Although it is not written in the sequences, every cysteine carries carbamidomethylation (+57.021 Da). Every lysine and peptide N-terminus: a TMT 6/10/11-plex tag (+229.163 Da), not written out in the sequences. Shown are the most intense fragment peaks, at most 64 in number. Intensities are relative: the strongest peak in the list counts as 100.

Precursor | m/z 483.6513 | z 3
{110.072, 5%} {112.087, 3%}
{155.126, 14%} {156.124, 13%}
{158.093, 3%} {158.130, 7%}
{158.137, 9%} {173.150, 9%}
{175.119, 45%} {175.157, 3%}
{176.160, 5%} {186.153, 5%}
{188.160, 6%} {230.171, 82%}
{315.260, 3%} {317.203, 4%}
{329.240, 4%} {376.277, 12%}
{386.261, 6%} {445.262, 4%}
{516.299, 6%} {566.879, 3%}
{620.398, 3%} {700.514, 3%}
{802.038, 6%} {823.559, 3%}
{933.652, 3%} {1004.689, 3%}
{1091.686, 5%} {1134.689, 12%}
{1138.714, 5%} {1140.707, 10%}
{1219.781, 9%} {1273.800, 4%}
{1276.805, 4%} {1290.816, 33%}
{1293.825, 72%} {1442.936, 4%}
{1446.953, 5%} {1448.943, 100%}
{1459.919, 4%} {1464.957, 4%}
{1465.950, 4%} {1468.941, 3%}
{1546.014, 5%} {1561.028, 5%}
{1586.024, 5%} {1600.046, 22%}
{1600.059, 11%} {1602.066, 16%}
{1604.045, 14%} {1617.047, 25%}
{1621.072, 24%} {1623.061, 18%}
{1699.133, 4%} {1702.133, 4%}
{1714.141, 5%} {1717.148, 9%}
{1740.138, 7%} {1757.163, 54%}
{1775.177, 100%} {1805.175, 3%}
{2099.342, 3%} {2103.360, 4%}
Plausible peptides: {"SGAALSKK": "90%"}
PTMs: only the fixed ones; Precursor mass error: -0.7 ppm; Cleavages seen: 4 of 7; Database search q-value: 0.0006; Order taken from the database: G2-A3, L5-K7
Ions assigned: [(230.17, "whole tag"), (317.20, "b1"), (376.28, "y1"), (445.26, "b3"), (516.30, "b4"), (566.88, "y7^2"), (933.65, "y4"), (1004.69, "y5"), (1448.94, "prec")]

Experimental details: The material is from Homo sapiens. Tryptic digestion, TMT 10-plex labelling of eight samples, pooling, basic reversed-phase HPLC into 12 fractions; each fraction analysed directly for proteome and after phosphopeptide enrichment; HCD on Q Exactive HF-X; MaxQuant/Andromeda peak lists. Sample details: strain: iPSC line with NKX2-1 GFP and SFTPC tdTomato reporters; material: iPSC-derived alveolar epithelial type 2 cells; genotype: doxycycline-inducible KRAS G12D in AAVS1; extract: whole proteome; tmt mix: doxycycline vs vehicle. Peptides were generated by digestion with trypsin. The peptides were measured on Q Exactive HF-X. These are deconvoluted peaks, so an ion of higher charge, the precursor included, can appear at its 1+ m/z.